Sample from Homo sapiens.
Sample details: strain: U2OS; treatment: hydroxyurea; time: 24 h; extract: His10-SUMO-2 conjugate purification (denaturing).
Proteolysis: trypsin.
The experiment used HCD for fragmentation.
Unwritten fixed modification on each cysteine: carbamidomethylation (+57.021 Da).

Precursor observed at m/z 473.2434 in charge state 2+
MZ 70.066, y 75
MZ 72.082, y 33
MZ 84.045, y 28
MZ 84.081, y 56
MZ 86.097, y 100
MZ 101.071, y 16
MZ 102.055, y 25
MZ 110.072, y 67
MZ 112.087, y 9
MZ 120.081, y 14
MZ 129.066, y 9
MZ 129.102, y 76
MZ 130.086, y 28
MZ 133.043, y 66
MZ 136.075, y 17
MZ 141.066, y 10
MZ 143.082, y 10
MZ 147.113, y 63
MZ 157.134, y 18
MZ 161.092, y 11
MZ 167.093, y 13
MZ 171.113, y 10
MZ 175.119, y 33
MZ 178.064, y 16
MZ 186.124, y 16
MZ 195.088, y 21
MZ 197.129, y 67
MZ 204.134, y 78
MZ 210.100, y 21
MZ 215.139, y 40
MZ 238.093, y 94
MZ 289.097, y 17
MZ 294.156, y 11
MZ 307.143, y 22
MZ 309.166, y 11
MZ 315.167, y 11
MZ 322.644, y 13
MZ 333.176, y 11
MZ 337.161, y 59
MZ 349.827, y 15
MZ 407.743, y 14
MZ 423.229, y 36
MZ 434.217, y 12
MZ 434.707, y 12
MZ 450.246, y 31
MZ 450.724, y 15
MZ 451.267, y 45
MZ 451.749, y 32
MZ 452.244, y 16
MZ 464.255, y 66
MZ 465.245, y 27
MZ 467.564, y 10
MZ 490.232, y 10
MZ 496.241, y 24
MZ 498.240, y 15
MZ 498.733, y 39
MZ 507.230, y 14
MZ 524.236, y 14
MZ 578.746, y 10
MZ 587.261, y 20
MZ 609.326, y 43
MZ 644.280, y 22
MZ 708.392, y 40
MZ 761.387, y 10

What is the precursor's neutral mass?
It comes to 944.472 Da, via (m/z − 1.00728) × 2.

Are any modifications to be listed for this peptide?
Yes. Mods: carbamylation on the N-terminus.

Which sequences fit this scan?
[+43.0058]-GHVIYEGK
Conf.: 0.99

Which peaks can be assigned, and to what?
86.097: L/I immonium
238.093: b2
204.134: y2
129.102: y1-18
110.072: H immonium
147.113: y1
337.161: b3
84.081: K-17 immonium
609.326: y5
708.392: y6
423.229: y7(2+)
72.082: V immonium
450.246: b4
84.045: E-18 immonium
130.086: y1-17
102.055: E immonium
496.241: y4
210.100: a2
136.075: Y immonium
186.124: y2-18
333.176: y3
315.167: y3-18
309.166: a3

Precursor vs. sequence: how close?
Theory gives m/z 473.2431; the error is then +0.7 ppm.

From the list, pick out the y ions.
y1, y2, y3, y4, y5, y6 and y7.